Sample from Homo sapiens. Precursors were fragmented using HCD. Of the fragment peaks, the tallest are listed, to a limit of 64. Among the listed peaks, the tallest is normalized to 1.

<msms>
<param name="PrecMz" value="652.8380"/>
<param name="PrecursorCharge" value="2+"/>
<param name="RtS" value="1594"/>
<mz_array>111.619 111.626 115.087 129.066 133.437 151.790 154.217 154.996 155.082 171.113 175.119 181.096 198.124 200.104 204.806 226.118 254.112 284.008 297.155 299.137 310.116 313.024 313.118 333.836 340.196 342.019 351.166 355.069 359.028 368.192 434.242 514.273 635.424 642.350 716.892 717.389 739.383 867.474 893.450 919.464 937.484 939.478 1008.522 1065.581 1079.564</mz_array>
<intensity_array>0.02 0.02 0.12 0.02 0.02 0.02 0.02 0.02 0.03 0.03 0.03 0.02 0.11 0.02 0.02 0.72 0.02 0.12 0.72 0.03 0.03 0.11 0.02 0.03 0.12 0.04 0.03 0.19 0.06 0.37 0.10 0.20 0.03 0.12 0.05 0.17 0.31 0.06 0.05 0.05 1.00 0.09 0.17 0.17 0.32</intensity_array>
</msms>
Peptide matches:
1. PQAAPTPGAPQNR | 99%
Mods: none
Formula: C55H89N19O18
Monoisotopic mass: 1303.6633 Da
Precursor mass error: -1.4 ppm
Matched intensity: 70%
Bonds covered: 6 of 12
Observed mass: 1303.661 Da
Stretches of unproven order: P1-Q2, P5-T6, P7-A9, P10-N12
Identified fragments: 937.484 -> y9; 226.118 -> b2; 297.155 -> b3; 368.192 -> b4; 1079.564 -> y11; 739.383 -> y7; 514.273 -> y4; 1008.522 -> y10; 340.196 -> a4; 198.124 -> a2; 351.166 -> b4-NH3; 175.119 -> y1; 155.082 -> internal PG; 200.104 -> internal QA; 129.066 -> internal GA